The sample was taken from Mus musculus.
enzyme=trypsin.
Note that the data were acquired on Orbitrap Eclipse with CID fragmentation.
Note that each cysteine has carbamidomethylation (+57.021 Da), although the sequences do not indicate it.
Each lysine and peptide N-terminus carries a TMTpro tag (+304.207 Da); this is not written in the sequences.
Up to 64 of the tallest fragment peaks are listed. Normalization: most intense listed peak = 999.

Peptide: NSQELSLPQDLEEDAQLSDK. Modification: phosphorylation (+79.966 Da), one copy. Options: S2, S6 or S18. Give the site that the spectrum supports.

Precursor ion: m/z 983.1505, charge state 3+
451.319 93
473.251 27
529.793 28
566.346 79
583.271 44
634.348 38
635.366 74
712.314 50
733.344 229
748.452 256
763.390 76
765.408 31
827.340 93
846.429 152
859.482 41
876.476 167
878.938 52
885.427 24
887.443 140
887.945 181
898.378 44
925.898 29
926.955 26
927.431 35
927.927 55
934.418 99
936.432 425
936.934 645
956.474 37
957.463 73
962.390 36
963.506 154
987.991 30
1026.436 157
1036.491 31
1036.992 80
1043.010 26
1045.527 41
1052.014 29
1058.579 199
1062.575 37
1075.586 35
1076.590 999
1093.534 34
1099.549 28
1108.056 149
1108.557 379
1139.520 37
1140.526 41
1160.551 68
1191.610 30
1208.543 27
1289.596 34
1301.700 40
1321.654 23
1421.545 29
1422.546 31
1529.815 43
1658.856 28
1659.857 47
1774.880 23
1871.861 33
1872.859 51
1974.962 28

The modification lies on S18, hence NSQELSLPQDLEEDAQLS[Phospho]DK. Ion(s) y3 at 733.344, y13 2+ at 936.432 and b7 at 1076.590: match for S18, no match for S6. Judged by y3 at 733.344, y13 2+ at 936.432 and b7 at 1076.590, the fit is to S18 and not to S2.

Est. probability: 99%
Fragment matches: 451.319 y1, 566.346 y2, 583.271 internal PQDLE, 634.348 b3, 635.366 y3-H3PO4, 712.314 internal PQDLEE, 733.344 y3, 748.452 y4-H3PO4, 763.390 b4, 846.429 y4, 876.476 b5, 887.443 y13-H3PO4 2+, 887.945 y13-H3PO4 2+ isotope, 927.431 y13-H2O 2+, 927.927 y13-NH3 2+, 936.432 y13 2+, 936.934 y13 2+ isotope, 956.474 y5-H2O, 957.463 y5-NH3, 963.506 b6, 1036.491 y15 2+, 1045.527 y6, 1058.579 b7-H2O, 1062.575 y7-H3PO4, 1076.590 b7, 1108.557 y17-H3PO4 2+, 1160.551 y7, 1191.610 y8-H3PO4, 1289.596 y8, 1301.700 b9, 1529.815 b11, 1658.856 b12, 1659.857 b12 isotope, 1871.861 y13, 1872.859 y13 isotope